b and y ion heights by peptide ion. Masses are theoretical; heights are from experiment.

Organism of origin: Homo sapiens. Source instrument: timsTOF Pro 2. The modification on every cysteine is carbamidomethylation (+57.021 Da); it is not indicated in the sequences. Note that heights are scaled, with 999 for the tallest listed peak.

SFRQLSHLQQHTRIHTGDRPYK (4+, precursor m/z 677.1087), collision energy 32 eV
428.725: 681 "b7²⁺";
543.788: 757 "y9²⁺";
549.296: 999 "b9²⁺";
563.330: 725 "y4";
613.325: 942 "b10²⁺";
632.352: 623 "b5";
678.357: 884 "y5";
735.378: 636 "y6";
740.892: 725 "y12²⁺";
804.921: 738 "y13²⁺";
856.442: 585 "b7";
868.951: 834 "y14²⁺";
925.493: 426 "y15²⁺"

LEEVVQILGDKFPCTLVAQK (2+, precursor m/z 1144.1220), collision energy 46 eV
243.134: 999 "b2";
811.456: 379 "b7";
916.492: 248 "y8";
1063.560: 571 "y9";
1224.683: 323 "b11";
1306.682: 236 "y11";
1363.704: 261 "y12"

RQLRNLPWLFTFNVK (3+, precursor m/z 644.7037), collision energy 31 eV
246.181: 480 "y2";
398.251: 537 "b3";
507.293: 457 "y4";
532.809: 999 "b8²⁺";
589.351: 480 "b9²⁺";
608.340: 565 "y5";
713.409: 571 "b11²⁺";
786.944: 731 "b12²⁺";
843.965: 942 "b13²⁺";
893.499: 702 "b14²⁺";
1151.625: 382 "y9"

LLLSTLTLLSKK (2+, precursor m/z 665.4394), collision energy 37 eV
227.175: 478 "b2";
340.259: 355 "b3";
362.240: 329 "y3";
427.292: 280 "b4";
475.324: 294 "y4";
528.339: 88 "b5";
588.408: 228 "y5";
689.456: 942 "y6";
742.471: 114 "b7";
802.540: 346 "y7";
903.587: 749 "y8";
990.619: 999 "y9";
1103.703: 495 "y10"

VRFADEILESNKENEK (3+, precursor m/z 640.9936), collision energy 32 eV
324.172: 126 "y5²⁺";
474.282: 550 "b4";
519.241: 502 "y4";
545.772: 592 "y9²⁺";
718.352: 539 "b6";
831.436: 999 "b7";
833.402: 347 "y14²⁺";
848.411: 580 "y7";
911.453: 640 "y15²⁺";
944.520: 329 "b8";
977.453: 389 "y8";
1073.563: 161 "b9";
1090.537: 347 "y9";
1274.638: 209 "b11"

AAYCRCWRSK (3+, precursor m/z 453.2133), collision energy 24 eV
526.747: 574 "y7²⁺";
562.747: 493 "b8²⁺";
608.279: 999 "y8²⁺";
643.798: 466 "y9²⁺";
736.356: 457 "y5";
968.387: 229 "b7"

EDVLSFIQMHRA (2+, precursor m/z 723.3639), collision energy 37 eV
344.145: 483 "b3";
457.229: 639 "b4";
514.255: 704 "y4";
642.314: 745 "y5";
691.330: 679 "b6";
755.398: 729 "y6";
902.466: 540 "y7";
932.472: 188 "b8";
989.499: 999 "y8";
1102.583: 532 "y9"